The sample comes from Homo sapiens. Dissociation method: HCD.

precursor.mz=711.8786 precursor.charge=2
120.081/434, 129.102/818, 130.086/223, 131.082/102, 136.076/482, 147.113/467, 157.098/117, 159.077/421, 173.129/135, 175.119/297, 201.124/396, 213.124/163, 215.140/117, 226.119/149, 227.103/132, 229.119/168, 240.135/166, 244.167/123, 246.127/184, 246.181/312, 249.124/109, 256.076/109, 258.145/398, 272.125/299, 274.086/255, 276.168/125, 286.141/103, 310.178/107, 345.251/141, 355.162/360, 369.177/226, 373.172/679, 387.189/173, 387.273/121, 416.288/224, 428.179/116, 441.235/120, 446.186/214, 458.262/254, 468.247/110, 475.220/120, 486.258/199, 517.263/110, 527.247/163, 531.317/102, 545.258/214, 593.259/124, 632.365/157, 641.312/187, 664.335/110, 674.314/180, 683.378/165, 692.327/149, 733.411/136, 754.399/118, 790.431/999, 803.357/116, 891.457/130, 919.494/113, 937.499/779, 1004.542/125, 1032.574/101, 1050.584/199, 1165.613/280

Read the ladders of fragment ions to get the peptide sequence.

Precursor (2+) at m/z 711.8786: neutral mass 1421.743 Da.

From the C-terminus, the y series, with water plus one proton (19.018) as its origin:
y1 147.113: +128.095 = K
y2 246.181: +99.068 = V
y3 345.251: +99.070 = V
y4 416.288: +71.037 = A
y5 531.317: +115.029 = D
y6 632.365: +101.048 = T
y7 733.411: +101.046 = T
y8 790.431: +57.020 = G
y9 937.499: +147.068 = F
y10 1050.584: +113.085 = L/I
y11 1165.613: +115.029 = D
Spacing between the final y ion and MH+: 257.14 = a gap (could be E + K, or R + T, in either order)

The b-ion series, read from the N-terminus, with a start of 1.007 (one proton):
b2 159.077: +158.070 = a gap (could be A + S, or G + T, in either order)
b3 258.145: +99.068 = V
b4 373.172: +115.027 = D
b5 486.258: +113.086 = L/I

Sequence with mass gaps: {158.070}VDLFGTTDAVVK. Any L could be I.

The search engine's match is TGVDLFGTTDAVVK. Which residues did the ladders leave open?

158.070 Da is TG, whose residues add up to 158.069.
Its calculated mass is 1421.740 Da, and the precursor gives 1421.743.

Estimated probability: 99%
Identified fragments: 147.11 y1 | 246.18 y2 | 345.25 y3 | 416.29 y4 | 531.32 y5 | 632.37 y6 | 733.41 y7 | 790.43 y8 | 937.50 y9 | 1050.58 y10 | 1165.61 y11 | 159.08 b2 | 258.15 b3 | 373.17 b4 | 486.26 b5 | 129.10 y1-H2O | 130.09 y1-NH3 | 919.49 y9-H2O | 1032.57 y10-H2O | 240.14 b3-H2O | 355.16 b4-H2O | 468.25 b5-H2O | 131.08 a2 | 458.26 a5 | 157.10 int(GV) | 201.12 int(DL-CO) | 229.12 int(DL) | 272.13 int(GVD) | 286.14 int(DAV) | 387.19 int(TDAV) | 120.08 immonium F